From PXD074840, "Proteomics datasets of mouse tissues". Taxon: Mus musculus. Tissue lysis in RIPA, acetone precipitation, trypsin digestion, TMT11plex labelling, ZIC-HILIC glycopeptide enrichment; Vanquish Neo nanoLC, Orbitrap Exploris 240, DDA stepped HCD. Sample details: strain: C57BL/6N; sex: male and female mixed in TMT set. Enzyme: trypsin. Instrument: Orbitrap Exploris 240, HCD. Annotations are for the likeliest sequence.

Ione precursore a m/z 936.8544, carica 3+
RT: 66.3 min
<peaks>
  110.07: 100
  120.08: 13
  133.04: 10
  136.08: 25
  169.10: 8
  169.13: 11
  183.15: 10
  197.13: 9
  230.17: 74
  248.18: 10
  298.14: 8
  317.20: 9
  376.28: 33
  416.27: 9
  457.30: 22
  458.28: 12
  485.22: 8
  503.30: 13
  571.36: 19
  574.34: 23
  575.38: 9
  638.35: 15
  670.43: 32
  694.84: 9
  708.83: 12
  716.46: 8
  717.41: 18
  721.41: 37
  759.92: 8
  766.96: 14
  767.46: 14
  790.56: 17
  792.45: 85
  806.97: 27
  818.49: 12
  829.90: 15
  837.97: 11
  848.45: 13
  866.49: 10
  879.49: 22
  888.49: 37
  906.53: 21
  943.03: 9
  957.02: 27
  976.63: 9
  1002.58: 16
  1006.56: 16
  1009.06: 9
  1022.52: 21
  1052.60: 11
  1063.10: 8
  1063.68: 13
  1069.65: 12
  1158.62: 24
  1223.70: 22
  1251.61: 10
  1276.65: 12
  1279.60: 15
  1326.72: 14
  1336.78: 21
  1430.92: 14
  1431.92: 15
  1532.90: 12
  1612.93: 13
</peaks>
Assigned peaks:
- 120.08: imm(F)
- 133.04: imm(C(cam))
- 230.17: intact tag
- 317.20: b1
- 376.28: y1
- 416.27: b2
- 485.22: internal PIC[Carbamidomethyl]N
- 503.30: b3
- 574.34: b4
- 721.41: b5
- 766.96: y9^2+
- 767.46: y9^2+ 13C
- 790.56: y3
- 792.45: b6
- 976.63: y4
- 1002.58: b8
- 1009.06: y13^2+
- 1223.70: y6
- 1276.65: b10
- 1336.78: y7
- 1532.90: y9
Proposed peptides:
- [TMT6plex]-SVSAFAPIC[Carbamidomethyl]NPVLC[Carbamidomethyl]SWGK[TMT6plex]K[TMT6plex] (prob. 99%)
Modifications: a TMT 6/10/11-plex tag on the N-terminus, carbamidomethylation on C9, carbamidomethylation on C14, a TMT 6/10/11-plex tag on K18 and a TMT 6/10/11-plex tag on K19
Calculated mass: 2807.5435 Da
Share of listed intensity explained: 38%
Bond coverage: 13 of 18
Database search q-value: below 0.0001
Protein: S-formylglutathione hydrolase (Esd, Q9R0P3)
Position in protein: 168-186
Protein's organism: Mus musculus
Observed mass: 2807.541 Da
Stretches of unproven order: P7-I8, C9-N10, P11-V12, C14-S15, G17-K18
Another precursor seems to contribute: [TMT6plex]-INPYMSSPC[Carbamidomethyl]HIEMILTEK[TMT6plex]EQIVPK[TMT6plex]PEEEVAQK[TMT6plex] (5+), giving b2 457.30, y3 575.38, b4 717.41, b5 848.45, b7 1022.52, y8 1158.62, b9 1279.60, y10 1612.93